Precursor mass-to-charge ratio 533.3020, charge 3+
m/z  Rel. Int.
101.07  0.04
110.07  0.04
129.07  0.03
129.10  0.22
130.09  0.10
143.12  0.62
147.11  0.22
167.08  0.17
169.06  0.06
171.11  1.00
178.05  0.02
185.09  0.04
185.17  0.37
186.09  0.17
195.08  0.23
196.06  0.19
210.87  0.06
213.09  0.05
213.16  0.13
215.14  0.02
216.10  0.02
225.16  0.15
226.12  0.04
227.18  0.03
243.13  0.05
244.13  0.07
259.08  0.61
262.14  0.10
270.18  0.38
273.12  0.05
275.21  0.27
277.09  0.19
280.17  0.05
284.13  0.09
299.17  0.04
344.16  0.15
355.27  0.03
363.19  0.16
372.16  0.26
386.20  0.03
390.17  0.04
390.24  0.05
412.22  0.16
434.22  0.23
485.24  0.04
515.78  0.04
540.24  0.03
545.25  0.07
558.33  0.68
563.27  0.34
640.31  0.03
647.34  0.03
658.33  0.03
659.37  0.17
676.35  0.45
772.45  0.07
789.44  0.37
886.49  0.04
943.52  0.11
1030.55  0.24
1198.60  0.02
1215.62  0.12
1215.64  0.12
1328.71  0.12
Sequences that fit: {"VAVIGQSGNLTPADKK": "near certain"}
Mods: none | Precursor mass error: +0.4 ppm | Neutral mass: 1596.884 Da | Order not shown by the fragments: V1-A2, G5-Q6, P12-A13
Marked peaks:
mz,ion
101.07,immonium Q
129.10,y1-H2O
130.09,y1-NH3
143.12,a2
147.11,y1
171.11,b2
185.17,int(VI-CO)
186.09,int(GQ)
213.16,int(VI)
215.14,int(LT)
216.10,int(QS)
244.13,int(DK)
270.18,b3
273.12,int(GQS)
275.21,y2
284.13,int(PAD)
299.17,int(IGQ)
386.20,int(IGQS)
390.24,y3
412.22,int(PADK)
515.78,y10^2+
558.33,y5
659.37,y6
772.45,y7
886.49,y8
943.52,y9
1030.55,y10
1198.60,y12-NH3
1215.64,y12
1328.71,y13

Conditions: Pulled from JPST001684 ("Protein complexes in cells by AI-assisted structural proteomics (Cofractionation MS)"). The sample was sourced from Bacillus subtilis subsp. subtilis str. 168. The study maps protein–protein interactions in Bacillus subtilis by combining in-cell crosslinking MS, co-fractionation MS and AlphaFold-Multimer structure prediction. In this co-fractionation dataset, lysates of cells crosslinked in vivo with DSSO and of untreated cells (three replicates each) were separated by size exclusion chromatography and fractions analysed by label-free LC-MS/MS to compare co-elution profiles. Sample conditions: strain: 168. Proteins were subjected to digestion with trypsin. Which instrument? Q Exactive.